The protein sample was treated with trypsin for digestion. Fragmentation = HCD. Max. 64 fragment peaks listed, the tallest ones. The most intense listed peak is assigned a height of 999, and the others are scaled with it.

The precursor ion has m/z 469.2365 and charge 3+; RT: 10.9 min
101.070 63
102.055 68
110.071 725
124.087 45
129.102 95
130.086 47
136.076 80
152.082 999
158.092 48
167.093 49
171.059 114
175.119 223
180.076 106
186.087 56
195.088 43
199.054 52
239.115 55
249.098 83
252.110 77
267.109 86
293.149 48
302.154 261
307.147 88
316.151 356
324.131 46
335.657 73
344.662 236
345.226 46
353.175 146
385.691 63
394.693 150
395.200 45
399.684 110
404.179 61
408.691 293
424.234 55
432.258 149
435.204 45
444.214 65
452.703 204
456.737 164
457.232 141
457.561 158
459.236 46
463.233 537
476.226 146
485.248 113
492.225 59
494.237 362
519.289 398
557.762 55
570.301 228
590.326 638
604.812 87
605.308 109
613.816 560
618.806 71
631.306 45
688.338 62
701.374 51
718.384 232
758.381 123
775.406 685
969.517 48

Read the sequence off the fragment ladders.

The precursor ion at m/z 469.2365 carries charge 3+, so its neutral mass is 1404.688 Da.

y series, C-terminal end first, starting from the mass of water plus a proton (19.018):
y1 175.119: +156.101 = R
y3 345.226: +170.107 = a gap that could be A + V, or G + L/I
y4 432.258: +87.032 = S
y5 519.289: +87.031 = S
y6 590.326: +71.037 = A
y7 718.384: +128.058 = Q
y8 775.406: +57.022 = G
Intact peptide (MH+) less the final y ion: 630.29 = a gap of unknown composition

b series, N-terminal end first, starting from the mass of a proton (1.007):
b1 180.076: +179.069 = H with the terminal +42.01
b2 267.109: +87.033 = S
b3 324.131: +57.022 = G
b5 494.237: +170.106 = a gap that could be A + V, or G + L/I

From b 494.237, y 775.406 and the neutral mass: 137.06 = H

Partial sequence: (ac)-HSG{170.106}HGQASS{170.107}R.

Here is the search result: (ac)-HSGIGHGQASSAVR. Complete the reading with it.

IG weighs 170.106, for the gap of 170.106.
AV weighs 170.106, for the gap of 170.107.
The peptide's calculated mass is 1404.686 Da.

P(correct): 99%
Peak labels:
* 101.07 = immonium Q
* 110.07 = immonium H
* 152.08 = a1
* 158.09 = y1-NH3
* 167.09 = internal GH-CO
* 175.12 = y1
* 180.08 = b1
* 186.09 = internal GQ
* 195.09 = internal GH
* 239.12 = a2
* 249.10 = b2-H2O
* 252.11 = internal GHG
* 267.11 = b2
* 307.15 = b6-H2O(2+)
* 316.15 = b6(2+)
* 324.13 = b3
* 335.66 = b7-H2O(2+)
* 344.66 = b7(2+)
* 345.23 = y3
* 399.68 = b8-H2O(2+)
* 408.69 = b8(2+)
* 432.26 = y4
* 435.20 = b9-H2O(2+)
* 444.21 = b9(2+)
* 456.74 = y9(2+)
* 463.23 = parent-H2O(3+)
* 476.23 = b5-H2O
* 485.25 = y10(2+)
* 494.24 = b5
* 519.29 = y5
* 570.30 = y12(2+)
* 590.33 = y6
* 604.81 = y13-H2O(2+)
* 605.31 = y13-NH3(2+)
* 613.82 = y13(2+)
* 718.38 = y7
* 758.38 = y8-NH3
* 775.41 = y8